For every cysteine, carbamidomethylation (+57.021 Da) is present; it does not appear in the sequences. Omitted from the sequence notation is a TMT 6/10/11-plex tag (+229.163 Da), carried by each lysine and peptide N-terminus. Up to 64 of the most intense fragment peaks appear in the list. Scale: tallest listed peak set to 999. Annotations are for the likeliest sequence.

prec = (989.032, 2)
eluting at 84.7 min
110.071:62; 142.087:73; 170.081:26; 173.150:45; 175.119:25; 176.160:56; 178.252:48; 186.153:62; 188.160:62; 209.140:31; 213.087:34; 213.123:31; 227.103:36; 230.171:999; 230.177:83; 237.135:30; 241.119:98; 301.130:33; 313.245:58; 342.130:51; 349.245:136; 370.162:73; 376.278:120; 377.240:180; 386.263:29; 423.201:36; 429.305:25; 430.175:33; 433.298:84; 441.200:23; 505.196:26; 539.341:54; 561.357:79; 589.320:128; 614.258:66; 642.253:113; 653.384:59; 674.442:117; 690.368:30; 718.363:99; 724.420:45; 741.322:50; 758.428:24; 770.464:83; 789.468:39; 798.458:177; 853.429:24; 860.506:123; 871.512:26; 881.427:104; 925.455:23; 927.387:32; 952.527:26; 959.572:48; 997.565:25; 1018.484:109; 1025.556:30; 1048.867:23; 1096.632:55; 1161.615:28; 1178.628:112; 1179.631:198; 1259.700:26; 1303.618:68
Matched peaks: y1 = 376.278 | y2 = 433.298 | y3 = 561.357 | y4 = 674.442 | y5 = 789.468 | y6 = 860.506 | y7 = 959.572 | y8 = 1096.632 | y9 = 1259.700 | b1 = 377.240 | b3 = 589.320 | b4 = 718.363 | b5 = 881.427 | b6 = 1018.484 | b9 = 1303.618 | a1 = 349.245 | a4 = 690.368 | a5 = 853.429 | internal-PDE = 342.130 | internal-HVAD = 423.201 | internal-EYH = 430.175 | internal-PDEY = 505.196 | internal-PDEYH = 642.253 | internal-PDEYHV = 741.322 | H immonium = 110.071 | intact tag = 230.171
Best hit: FPDEYHVADLQGK (near certain, 99%)
Modified residues: only the fixed ones; Calculated monoisotopic mass: 1976.0409 Da; Explained intensity: 59%; Backbone bonds with an ion: 11 of 12; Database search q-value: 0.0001; Protein: Trigger factor 1 (tig1, Q24SJ8); Protein positions: 219-231; Taxon: Desulfitobacterium hafniense; Observed mass: 1976.049 Da; Residues the ladder does not order: P2-D3

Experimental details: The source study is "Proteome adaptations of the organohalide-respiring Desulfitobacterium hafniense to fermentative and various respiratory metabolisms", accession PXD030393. Sample organism: Desulfitobacterium hafniense DCB-2. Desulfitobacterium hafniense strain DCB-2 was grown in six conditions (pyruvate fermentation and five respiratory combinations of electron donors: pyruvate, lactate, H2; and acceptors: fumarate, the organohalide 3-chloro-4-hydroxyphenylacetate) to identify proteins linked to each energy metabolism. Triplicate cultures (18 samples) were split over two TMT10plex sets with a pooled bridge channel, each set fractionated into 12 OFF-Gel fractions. Sample conditions: strain: DCB-2; material: cells; extract: OFF-Gel peptide fraction; fraction: 01. The digesting enzyme was trypsin. The instrument in this experiment was Orbitrap Fusion Lumos; ions were fragmented by HCD.